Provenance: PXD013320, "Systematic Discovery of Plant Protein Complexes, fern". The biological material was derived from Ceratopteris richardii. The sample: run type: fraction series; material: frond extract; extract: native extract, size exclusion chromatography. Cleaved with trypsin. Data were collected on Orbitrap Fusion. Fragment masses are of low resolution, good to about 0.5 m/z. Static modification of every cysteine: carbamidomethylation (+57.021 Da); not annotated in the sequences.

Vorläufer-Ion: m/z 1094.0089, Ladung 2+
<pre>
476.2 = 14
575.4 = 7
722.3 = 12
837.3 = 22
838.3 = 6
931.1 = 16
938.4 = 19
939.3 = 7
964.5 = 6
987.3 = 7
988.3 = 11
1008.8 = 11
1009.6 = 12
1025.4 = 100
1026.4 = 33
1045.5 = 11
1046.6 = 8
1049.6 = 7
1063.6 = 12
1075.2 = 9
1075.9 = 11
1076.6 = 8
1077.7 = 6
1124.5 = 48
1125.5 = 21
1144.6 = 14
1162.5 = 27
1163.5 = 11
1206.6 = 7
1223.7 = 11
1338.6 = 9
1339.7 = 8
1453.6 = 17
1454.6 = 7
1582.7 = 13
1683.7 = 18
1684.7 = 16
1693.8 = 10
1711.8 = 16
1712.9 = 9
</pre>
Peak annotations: y9 1025.4, y10 1124.5, y9 13C 1026.4, b11 1162.5, y7 837.3, y10 13C 1125.5, y8 938.4, y15 1683.7, y13 1453.6, b16 1711.8, y15 13C 1684.7, b11-H2O 1144.6, y4 476.2, y14 1582.7, y6 722.3, b10 1063.6, b10-H2O 1045.5, y11 1223.7, y18++ 1008.8, b11 13C 1163.5, b16-H2O 1693.8, b16 13C 1712.9, y12 1338.6, b10-H2O 13C 1046.6, y12 13C 1339.7, y5 575.4, y13 13C 1454.6, y11-NH3 1206.6, y8 13C 939.3, y7 13C 838.3, b9 964.5
Candidate: GILGYTEDDVVSTDFVGDER
Assignment confidence: 99%
Modifications: none; Elemental formula: C94H143N23O37; Matched intensity: 86%; Source protein: Glyceraldehyde-3-phosphate dehydrogenase (KP509_13G026600, A0A8T2TGG8); Residues: 366-385; Observed mass: 2186.003 Da